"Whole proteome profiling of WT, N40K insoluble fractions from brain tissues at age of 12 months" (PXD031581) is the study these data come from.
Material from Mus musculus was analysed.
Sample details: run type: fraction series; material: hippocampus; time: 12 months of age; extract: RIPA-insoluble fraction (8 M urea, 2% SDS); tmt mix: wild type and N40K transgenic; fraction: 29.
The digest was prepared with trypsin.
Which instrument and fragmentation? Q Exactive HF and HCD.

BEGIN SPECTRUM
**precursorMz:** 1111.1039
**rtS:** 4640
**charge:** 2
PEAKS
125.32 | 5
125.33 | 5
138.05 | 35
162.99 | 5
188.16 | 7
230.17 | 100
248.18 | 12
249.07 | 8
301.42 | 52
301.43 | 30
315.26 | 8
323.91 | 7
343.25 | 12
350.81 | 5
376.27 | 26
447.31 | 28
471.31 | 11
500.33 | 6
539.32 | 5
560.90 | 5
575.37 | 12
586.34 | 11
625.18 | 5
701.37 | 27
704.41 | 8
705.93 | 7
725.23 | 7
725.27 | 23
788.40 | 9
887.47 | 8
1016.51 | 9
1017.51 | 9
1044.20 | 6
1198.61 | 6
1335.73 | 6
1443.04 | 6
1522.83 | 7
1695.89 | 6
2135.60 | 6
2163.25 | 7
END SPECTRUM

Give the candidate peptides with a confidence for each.
  [TMT6plex]-LQDDSVETVTSIEQAK[TMT6plex]: confident

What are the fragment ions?
230.17 is tag ion, 315.26 is a1, 343.25 is b1, 376.27 is y1, 447.31 is y2, 471.31 is b2, 575.37 is y3, 586.34 is b3, 701.37 is b4, 704.41 is y4, 788.40 is b5, 887.47 is b6, 1016.51 is b7, 1017.51 is b7 isotope, 1198.61 is b9-H2O